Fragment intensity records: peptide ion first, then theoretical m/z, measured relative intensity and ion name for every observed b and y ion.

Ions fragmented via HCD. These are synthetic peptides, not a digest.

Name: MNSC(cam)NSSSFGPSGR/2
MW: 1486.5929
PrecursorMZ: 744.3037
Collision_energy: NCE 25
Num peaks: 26
175.119 5 y1
232.140 14 y2
246.091 48 b2
319.172 3 y3
333.123 21 b3
416.225 45 y4
473.247 100 y5
493.153 12 b4
578.246 8 y11^2
607.196 10 b5
620.315 45 y6
621.762 40 y12^2
678.784 25 y13^2
694.228 11 b6
707.347 54 y7
781.260 5 b7
794.379 55 y8
868.292 3 b8
881.411 50 y9
995.454 53 y10
1015.361 6 b9
1072.382 7 b10
1155.485 25 y11
1242.517 57 y12
1256.467 2 b12
1356.560 5 y13

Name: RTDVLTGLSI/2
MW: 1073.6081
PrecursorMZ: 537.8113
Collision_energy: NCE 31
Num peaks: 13
132.102 29 y1
219.134 73 y2
343.695 3 b6^2
372.206 2 b7^2
373.183 11 b3
428.748 2 b8^2
472.251 25 b4
490.287 2 y5
585.336 25 b5
686.383 18 b6
743.405 100 b7
856.489 89 b8
943.521 28 b9

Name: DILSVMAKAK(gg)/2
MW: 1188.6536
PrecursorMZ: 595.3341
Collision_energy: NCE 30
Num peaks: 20
229.118 90 b2
261.156 18 y1
331.686 2 y5^2
332.193 18 y2
342.202 28 b3
381.221 5 y6^2
424.737 2 y7^2
429.234 14 b4
460.288 27 y3
481.279 7 y8^2
528.303 3 b5
531.325 46 y4
659.343 1 b6
662.365 100 y5
730.380 1 b7
761.434 46 y6
848.466 91 y7
858.475 2 b8
929.512 2 b9
961.550 28 y8